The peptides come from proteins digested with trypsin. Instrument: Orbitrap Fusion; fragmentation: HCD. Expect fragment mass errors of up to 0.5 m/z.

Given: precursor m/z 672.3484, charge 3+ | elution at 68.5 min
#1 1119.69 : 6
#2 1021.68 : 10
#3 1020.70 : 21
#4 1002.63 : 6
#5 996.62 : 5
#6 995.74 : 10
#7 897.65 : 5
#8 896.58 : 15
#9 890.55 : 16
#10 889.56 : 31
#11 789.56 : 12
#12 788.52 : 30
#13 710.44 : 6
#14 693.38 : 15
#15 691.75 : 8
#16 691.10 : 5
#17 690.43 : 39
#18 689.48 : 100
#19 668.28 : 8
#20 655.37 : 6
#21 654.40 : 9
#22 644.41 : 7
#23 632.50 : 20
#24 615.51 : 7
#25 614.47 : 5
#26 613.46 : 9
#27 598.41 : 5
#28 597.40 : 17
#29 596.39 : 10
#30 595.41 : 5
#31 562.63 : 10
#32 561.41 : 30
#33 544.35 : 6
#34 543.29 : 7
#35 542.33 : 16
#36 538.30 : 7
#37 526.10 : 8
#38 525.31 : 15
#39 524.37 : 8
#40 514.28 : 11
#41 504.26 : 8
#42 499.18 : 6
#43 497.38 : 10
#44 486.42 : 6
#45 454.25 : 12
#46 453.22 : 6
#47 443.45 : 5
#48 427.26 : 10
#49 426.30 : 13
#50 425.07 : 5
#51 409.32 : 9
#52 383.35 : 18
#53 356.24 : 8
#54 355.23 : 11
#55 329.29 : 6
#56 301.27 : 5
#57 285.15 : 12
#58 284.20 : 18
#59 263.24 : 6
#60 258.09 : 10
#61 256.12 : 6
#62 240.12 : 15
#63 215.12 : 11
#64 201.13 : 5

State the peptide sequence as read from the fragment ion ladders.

Given a precursor m/z of 672.3484 and a charge of 3+, the neutral mass equals 2014.023 Da.

y series (read from the C-terminus; start 19.018, water plus a proton):
y? 504.26: +485.24 = an unresolved gap
y? 561.41: +57.15 = G
y? 632.50: +71.09 = A
y? 689.48: +56.98 = G
y? 788.52: +99.04 = V
y? 889.56: +101.04 = T
y? 1020.70: +131.14 = M
y? 1119.69: +98.99 = V
From the end of the y ladder to the whole peptide (MH+): 895.34 = an unresolved gap

The b ladder begins at 1.007 (a proton) and is read from the N-terminus:
b? 329.29: +328.28 = an unresolved gap
b? 443.45: +114.16 = N
b? 542.33: +98.88 = V
b? 613.46: +71.13 = A
b? 710.44: +96.98 = P
b? 896.58: +186.14 = W
b? 995.74: +99.16 = V

So far the sequence reads [328.28]NVAPWVMTVGAG[485.24], with masses in place of the unread parts.

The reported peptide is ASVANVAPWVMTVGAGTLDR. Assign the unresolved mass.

ASVA weighs 328.175, for the gap of 328.28.
TLDR weighs 485.260, for the gap of 485.24.
Calculated mass 2014.031 Da; observed 2014.023 Da.

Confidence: near certain
What each peak is: 689.48 (y7); 690.43 (y7 isotope); 889.56 (y9); 561.41 (y5); 788.52 (y8); 1020.70 (y10); 632.50 (y6); 890.55 (y9 isotope); 542.33 (b6); 896.58 (b9); 426.30 (b5-NH3); 789.56 (y8 isotope); 1021.68 (y10 isotope); 995.74 (b10); 596.39 (b7-NH3); 613.46 (b7); 524.37 (b6-H2O); 504.26 (y4); 644.41 (y12-H2O^2+); 710.44 (b8); 1002.63 (y10-H2O); 486.42 (y4-H2O); 1119.69 (y11); 329.29 (b4); 996.62 (b10 isotope); 595.41 (b7-H2O); 897.65 (b9 isotope); 301.27 (a4); 443.45 (b5)